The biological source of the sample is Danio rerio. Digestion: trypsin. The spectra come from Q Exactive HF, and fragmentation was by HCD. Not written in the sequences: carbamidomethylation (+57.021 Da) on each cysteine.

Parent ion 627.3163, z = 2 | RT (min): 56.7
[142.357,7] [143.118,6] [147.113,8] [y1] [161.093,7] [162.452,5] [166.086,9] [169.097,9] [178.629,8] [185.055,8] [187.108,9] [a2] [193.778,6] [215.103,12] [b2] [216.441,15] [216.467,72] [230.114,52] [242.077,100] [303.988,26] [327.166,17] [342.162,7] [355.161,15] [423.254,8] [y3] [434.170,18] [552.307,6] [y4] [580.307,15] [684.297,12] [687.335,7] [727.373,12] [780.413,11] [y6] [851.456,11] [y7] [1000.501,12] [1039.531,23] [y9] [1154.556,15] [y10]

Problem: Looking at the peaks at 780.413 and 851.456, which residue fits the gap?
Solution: Here the gap is 71.043, a match for alanine (A) with its residue mass of 71.037.

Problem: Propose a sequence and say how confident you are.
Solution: VDSTADLEYLK
Match confidence: very strong, 99%
Alternative assignments: none in contention

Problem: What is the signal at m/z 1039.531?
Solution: The peak at m/z 1039.531 is y9: the last 9 residues (STADLEYLK), charge 1+.

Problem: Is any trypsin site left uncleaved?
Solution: Missed sites: 0.

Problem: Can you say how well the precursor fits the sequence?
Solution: A theoretical m/z of 627.3166 puts the error at -0.5 ppm.

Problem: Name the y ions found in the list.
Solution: y1, y3, y4, y6, y7, y9 and y10.